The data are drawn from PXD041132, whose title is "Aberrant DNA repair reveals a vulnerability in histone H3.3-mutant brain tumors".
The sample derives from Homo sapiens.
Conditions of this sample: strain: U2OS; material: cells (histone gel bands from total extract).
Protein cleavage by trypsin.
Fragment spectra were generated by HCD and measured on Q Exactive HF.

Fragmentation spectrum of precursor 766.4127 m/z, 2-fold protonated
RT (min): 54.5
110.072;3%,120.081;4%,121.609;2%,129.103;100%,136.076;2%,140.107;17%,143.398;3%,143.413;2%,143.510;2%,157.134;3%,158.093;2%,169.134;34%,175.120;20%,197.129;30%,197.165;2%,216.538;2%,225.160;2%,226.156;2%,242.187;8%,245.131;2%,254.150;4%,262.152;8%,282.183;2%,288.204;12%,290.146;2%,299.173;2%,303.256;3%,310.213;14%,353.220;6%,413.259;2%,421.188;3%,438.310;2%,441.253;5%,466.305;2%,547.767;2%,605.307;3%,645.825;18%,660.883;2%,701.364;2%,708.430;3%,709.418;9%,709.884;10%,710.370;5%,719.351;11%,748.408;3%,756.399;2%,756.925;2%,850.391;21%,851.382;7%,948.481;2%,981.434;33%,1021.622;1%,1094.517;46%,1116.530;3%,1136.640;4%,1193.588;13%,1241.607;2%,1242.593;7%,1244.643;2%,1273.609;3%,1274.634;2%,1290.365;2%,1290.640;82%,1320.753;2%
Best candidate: IKPVLMMNK(prop)MDR
Estimated probability: 90%
Modifications: propionylation on K9
Molecular formula: C66H118N18O17S3
Theoretical neutral mass: 1530.8084 Da
Precursor error: +1.6 ppm
Intensity explained: 59%
Bonds covered: 10 of 11
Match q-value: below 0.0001
Organism: Homo sapiens
Peak assignments:
158.093 → y1-NH3
169.134 → PV-CO internal
175.120 → y1
197.129 → PV internal
225.160 → b2-NH3
226.156 → KP internal
242.187 → b2
245.131 → LM internal
290.146 → y2
299.173 → NK(prop) internal
310.213 → PVL internal
421.188 → y3
438.310 → b4
441.253 → PVLM internal
547.767 → y8++
605.307 → y4
645.825 → y10++
701.364 → y11-NH3++
719.351 → y5
850.391 → y6
981.434 → y7
1094.517 → y8
1193.588 → y9
1273.609 → y10-NH3
1290.640 → y10